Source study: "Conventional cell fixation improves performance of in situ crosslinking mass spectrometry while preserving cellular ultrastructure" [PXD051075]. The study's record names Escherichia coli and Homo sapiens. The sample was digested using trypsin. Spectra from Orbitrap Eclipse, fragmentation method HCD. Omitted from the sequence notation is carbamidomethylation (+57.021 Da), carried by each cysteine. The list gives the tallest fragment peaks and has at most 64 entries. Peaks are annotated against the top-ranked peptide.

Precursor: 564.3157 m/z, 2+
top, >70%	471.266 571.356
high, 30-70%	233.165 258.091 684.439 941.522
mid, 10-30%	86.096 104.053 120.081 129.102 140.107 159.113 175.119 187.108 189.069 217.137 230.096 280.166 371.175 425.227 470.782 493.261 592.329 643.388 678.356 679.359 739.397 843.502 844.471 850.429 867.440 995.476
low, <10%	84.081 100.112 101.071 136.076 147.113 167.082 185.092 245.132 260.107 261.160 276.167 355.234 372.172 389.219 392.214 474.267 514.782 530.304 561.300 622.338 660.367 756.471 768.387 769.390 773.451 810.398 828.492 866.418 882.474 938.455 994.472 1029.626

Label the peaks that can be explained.
175.12 y1 +R, 571.36 y5, 684.44 y6 +L, 844.47 y7 +C, 941.52 y8 +P, 471.27 y8++, 514.78 y9++ +S, 187.11 b2 +VS, 159.11 a2, 371.18 int(PCL), 86.10 immonium L/I

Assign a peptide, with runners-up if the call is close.
VSPCLPVLSR
ID confidence: confident
Likely interfering peptide: FLQFVTGTSK/2 at m/z 564.31, with 147.11 y1, 261.16 b2, 389.22 b3, 392.21 y4, 493.26 y5, 592.33 y6, 739.40 y7